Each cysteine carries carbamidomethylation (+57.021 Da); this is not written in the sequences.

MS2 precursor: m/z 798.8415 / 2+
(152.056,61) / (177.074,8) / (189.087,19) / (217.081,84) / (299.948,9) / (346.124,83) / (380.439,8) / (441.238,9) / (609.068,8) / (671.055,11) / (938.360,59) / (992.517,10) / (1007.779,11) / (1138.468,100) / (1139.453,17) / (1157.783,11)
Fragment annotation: 938.360 y8; 1138.468 y10; 217.081 b2; 346.124 b3; 189.087 a2
Leading candidate: SEEISLDDDSETEK
Est. probability: 0.90
Alternative assignments: none found
Modifications: none
Precursor error: -0.1 ppm
Bond coverage: 4 of 13
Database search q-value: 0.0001
Organism: Caenorhabditis elegans
Observed mass: 1595.668 Da

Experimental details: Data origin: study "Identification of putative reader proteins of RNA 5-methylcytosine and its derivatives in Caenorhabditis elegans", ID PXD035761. The analysed material came from Caenorhabditis elegans. Experimental condition: material: whole worm lysate, RNA bait pulldown; time: gravid adult; medium: NGM plates with E. coli HB101. enzyme=trypsin. Spectra were acquired on Q Exactive. Processing: isotope clusters collapsed and converted to charge 1; other peaks left as measured.